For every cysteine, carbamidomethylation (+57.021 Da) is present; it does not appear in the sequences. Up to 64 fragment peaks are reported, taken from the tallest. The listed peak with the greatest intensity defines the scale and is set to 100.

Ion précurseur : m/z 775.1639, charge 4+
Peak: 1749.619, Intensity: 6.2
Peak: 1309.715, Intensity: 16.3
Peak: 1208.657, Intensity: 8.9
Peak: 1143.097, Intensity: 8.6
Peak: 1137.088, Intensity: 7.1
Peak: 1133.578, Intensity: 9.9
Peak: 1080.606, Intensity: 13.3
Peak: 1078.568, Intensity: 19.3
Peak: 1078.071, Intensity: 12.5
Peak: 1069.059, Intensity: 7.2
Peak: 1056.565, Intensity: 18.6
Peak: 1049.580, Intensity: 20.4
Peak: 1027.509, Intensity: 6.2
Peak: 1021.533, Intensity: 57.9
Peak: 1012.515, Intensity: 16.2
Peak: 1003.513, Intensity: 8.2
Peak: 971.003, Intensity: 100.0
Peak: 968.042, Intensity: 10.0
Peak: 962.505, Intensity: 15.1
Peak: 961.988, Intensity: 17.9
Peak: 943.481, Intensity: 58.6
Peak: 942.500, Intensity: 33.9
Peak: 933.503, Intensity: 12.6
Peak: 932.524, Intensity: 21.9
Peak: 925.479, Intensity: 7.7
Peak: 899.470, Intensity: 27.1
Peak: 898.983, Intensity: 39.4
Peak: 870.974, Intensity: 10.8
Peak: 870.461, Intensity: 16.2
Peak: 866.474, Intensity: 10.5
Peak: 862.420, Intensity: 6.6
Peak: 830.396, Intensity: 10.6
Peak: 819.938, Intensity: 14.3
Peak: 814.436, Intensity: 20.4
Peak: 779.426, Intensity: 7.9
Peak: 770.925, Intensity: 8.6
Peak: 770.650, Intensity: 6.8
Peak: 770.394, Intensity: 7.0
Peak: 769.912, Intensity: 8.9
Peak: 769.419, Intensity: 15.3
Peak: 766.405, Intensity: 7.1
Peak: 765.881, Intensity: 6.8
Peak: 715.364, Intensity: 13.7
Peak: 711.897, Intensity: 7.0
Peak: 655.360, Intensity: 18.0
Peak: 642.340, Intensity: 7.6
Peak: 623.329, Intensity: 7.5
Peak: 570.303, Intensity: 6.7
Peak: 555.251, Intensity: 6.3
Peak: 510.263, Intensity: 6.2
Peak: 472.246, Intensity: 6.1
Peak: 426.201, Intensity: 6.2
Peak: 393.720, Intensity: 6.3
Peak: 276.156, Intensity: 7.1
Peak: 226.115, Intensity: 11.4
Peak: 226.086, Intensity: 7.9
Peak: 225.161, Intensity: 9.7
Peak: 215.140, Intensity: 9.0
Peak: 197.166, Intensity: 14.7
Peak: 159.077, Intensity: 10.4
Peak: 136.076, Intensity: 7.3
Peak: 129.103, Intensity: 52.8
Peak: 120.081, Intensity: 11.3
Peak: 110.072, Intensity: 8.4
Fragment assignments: {"120.081": "imm. F", "129.103": "y1-H2O", "159.077": "int GT", "215.140": "int LT", "225.161": "b2-NH3", "276.156": "y2", "472.246": "b9^2", "510.263": "y4", "570.303": "b11-H2O^2", "623.329": "y5", "655.360": "y11^2", "711.897": "y12^2", "715.364": "b7", "769.419": "y13^2", "770.650": "parent-H2O^4", "779.426": "y6", "814.436": "b8", "819.938": "y14^2", "866.474": "y7", "870.461": "y15^2", "898.983": "y16^2", "925.479": "b9-H2O", "942.500": "y17^2", "943.481": "b9", "961.988": "y18-H2O^2", "962.505": "y18-NH3^2", "971.003": "y18^2", "1012.515": "y19-H2O^2", "1021.533": "y19^2", "1056.565": "b10", "1069.059": "y20-H2O^2", "1078.071": "y20^2", "1078.568": "y20^2+i", "1080.606": "y9", "1133.578": "y21-H2O^2", "1208.657": "y10", "1309.715": "y11"}
What it could be:
1. IKEEGTGVELTGSGTTDITQTLSRLSFEK - 0.90
Elemental formula: C132H221N35O50
Backbone bonds with an ion: 19 of 28
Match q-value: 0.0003

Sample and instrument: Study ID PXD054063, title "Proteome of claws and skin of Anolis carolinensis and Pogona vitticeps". Species in the dataset: Anolis carolinensis and Pogona vitticeps. Experimental condition: material: back skin. Digestion of the proteins employed trypsin. The measurements used Orbitrap Exploris 480 as the mass spectrometer and HCD for fragmentation.